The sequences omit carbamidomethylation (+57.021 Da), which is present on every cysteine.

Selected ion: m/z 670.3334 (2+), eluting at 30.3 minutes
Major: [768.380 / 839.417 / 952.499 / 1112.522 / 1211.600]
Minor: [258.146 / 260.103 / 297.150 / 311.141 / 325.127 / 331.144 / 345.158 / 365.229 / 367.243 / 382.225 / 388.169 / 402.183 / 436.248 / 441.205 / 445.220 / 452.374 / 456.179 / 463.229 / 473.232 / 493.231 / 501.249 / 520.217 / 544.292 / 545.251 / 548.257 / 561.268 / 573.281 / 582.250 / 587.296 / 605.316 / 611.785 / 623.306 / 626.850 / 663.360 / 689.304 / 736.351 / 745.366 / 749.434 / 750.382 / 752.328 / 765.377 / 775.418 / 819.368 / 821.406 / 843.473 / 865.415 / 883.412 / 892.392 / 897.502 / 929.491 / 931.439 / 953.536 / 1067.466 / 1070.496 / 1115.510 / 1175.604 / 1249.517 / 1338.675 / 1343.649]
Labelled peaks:
y5	605.316
y6 +Y	768.380
y7 +A	839.417
y8 +L	952.499
y9 +C	1112.522
y10 +V	1211.600
b4	388.169
b5 +L	501.249
y2-H2O	258.146
y7-H2O	821.406
y9-NH3^2	548.257
int AVC	331.144
int CLA	345.158
int YETV	493.231
Candidate peptides: {"GAVCLAYETVEK": "99%"}
Modified residues: only the fixed ones | Formula: C58H94N14O20S | Share of listed intensity explained: 61% | Bond coverage: 6 of 11 | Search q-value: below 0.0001 | Order not fixed by the main ion series: G1-A2, E8-K12

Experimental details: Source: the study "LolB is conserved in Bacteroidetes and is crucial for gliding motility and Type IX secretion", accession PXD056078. Taxonomy: Flavobacterium johnsoniae. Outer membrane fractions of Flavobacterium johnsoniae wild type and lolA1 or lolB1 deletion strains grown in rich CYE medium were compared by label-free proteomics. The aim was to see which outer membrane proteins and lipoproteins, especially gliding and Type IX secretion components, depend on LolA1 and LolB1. The protein sample was treated with trypsin for digestion. Spectra were acquired on timsTOF Pro.